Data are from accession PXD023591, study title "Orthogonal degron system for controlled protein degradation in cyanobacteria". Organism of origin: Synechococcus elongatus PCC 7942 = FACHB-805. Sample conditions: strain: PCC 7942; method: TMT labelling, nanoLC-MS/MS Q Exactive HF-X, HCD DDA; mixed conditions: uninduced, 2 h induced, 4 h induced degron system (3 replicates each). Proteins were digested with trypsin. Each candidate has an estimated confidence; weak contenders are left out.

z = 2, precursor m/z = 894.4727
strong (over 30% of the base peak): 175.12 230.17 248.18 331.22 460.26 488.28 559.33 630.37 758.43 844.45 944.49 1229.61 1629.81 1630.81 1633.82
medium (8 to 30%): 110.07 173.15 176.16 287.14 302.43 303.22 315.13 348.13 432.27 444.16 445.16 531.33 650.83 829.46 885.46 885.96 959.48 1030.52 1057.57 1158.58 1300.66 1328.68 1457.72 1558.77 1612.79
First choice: [TMT6plex]-TEVAQADLNEAIER (0.99)
Modifications: a TMT 6/10/11-plex tag on the N-terminus
Formula: C72[13C]4H127N20[15N]O28
Calculated mass: 1786.9264 Da
Bond coverage: 10 of 13
Observed mass: 1786.931 Da
Order not shown by the fragments: N9-E10, A11-E13
Annotation: 175.12 [y1] | 488.28 [y4] | 844.45 [y7] | 959.48 [y8] | 1030.52 [y9] | 1158.58 [y10] | 1229.61 [y11] | 1328.68 [y12] | 1457.72 [y13] | 331.22 [b1] | 460.26 [b2] | 559.33 [b3] | 630.37 [b4] | 758.43 [b5] | 829.46 [b6] | 944.49 [b7] | 1057.57 [b8] | 1300.66 [b10] | 287.14 [y2-NH3] | 303.22 [a1] | 432.27 [a2] | 531.33 [a3] | 885.46 [parent-H2O(2+)] | 885.96 [parent-NH3(2+)] | 315.13 [int. QAD] | 230.17 [tag ion]